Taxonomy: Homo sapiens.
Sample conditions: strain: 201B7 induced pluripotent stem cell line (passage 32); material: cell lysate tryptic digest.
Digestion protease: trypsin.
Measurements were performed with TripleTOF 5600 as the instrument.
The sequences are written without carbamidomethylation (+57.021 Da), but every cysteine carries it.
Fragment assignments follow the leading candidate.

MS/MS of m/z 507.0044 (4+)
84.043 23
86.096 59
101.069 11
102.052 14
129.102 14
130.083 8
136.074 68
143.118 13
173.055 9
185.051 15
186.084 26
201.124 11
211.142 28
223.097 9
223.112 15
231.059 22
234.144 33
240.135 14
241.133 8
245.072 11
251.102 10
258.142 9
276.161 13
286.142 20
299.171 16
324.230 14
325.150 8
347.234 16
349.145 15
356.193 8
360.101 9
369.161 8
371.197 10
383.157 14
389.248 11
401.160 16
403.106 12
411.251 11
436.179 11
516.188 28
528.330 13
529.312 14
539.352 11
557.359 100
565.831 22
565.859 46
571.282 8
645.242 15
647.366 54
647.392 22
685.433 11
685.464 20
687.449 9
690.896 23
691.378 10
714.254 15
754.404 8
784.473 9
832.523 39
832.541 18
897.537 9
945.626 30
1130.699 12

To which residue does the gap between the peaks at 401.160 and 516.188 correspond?
The gap comes to 115.028. The residue that fits is aspartate (D), residue mass 115.027.

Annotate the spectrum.
234.144 y2 | 347.234 y3 | 557.359 y5 | 685.464 y6 | 832.523 y7 | 945.626 y8 | 1130.699 y10 | 565.859 y10(2+) | 647.392 y11(2+) | 690.896 y12(2+) | 173.055 b2 | 286.142 b3 | 401.160 b4 | 516.188 b5 | 645.242 b6 | 129.102 y1-H2O | 539.352 y5-H2O | 528.330 y9-H2O(2+) | 383.157 b4-H2O | 714.254 b7-H2O | 258.142 a3 | 201.124 internal IS | 251.102 internal SY | 299.171 internal GQI | 324.230 internal PII | 86.096 immonium L/I | 136.074 immonium Y

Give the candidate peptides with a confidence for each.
{"DGIDDESYGQIFKPIISK": "99%"}

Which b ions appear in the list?
b2, b3, b4, b5 and b6.

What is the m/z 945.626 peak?
Peak m/z 945.626 -> y8: the last 8 residues (IFKPIISK), charge 1+.

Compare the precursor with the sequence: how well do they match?
Compared with the calculated m/z (507.0098), the error amounts to -10.7 ppm.